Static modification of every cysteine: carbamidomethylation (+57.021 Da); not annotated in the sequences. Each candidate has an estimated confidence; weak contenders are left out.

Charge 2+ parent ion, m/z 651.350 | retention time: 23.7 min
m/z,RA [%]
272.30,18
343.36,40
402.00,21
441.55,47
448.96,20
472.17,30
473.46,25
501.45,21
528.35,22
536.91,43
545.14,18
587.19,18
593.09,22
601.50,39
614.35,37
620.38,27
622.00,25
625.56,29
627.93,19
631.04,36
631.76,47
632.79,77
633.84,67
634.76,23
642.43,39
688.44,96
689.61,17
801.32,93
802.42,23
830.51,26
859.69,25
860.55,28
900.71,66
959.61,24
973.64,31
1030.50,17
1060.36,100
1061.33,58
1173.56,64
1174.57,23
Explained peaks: y(2) 272.30 | y(3) 343.36 | y(4) 472.17 | y(5) 601.50 | y(6) 688.44 | y(7) 801.32 | y(8) 900.71 | y(9) 1060.36 | y(10) 1173.56 | y(10)++ 587.19 | b(3) 402.00 | b(4) 501.45 | b(5) 614.35 | b(7) 830.51 | b(8) 959.61 | b(9) 1030.50 | a(4) 473.46 | p-H2O++ 642.43 | y(6) isotope 689.61 | y(7) isotope 802.42 | y(9) isotope 1061.33 | y(10) isotope 1174.57
Best match: KLCVLSEEAPR (prob. 0.99)
Modifications: only the fixed ones
Formula: C55H96N16O18S
Intensity explained: 60%
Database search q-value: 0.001
Measured neutral mass: 1300.685 Da
Order not fixed by the main ion series: P10-R11

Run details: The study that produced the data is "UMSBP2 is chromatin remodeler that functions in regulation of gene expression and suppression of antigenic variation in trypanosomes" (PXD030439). Biological source: Trypanosoma brucei. Conditions of this sample: material: cell lysate; treatment: affinity pull-down with TbUMSBP2 bait; extract: high-salt eluate, SDS-PAGE gel band, tryptic digest. The peptides result from digestion with trypsin. MS instrument: LTQ Orbitrap | fragmentation: CID. The fragment scans are low resolution (about ±0.5 m/z).